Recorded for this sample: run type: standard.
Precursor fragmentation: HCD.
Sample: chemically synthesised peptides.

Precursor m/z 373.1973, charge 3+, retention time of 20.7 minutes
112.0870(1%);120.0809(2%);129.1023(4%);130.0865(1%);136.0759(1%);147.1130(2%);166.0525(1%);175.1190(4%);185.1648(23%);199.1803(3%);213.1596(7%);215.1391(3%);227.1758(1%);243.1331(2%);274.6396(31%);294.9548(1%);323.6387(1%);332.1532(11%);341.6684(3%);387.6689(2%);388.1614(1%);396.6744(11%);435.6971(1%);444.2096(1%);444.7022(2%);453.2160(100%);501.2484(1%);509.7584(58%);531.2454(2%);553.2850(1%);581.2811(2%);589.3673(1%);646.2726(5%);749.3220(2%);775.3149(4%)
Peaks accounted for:
y1 175.1190
y4++ 274.6396
y5++ 332.1532
y6++ 396.6744
y7++ 453.2160
y8++ 509.7584
b2 213.1596
y4-NH3 531.2454
y5-NH3 646.2726
y5-NH3++ 323.6387
y6-NH3 775.3149
y6-H2O++ 387.6689
y6-NH3++ 388.1614
y7-H2O++ 444.2096
y7-NH3++ 444.7022
y8-NH3++ 501.2484
a2 185.1648
internal LL-CO 199.1803
internal LE-CO 215.1391
internal LL 227.1758
internal LE 243.1331
immonium R-NH3 112.0870
Best candidate: VLLEDGC[Carbamidomethyl]RR
P(correct): 0.99
Alternatives: nothing close
Precursor mass error: -0.8 ppm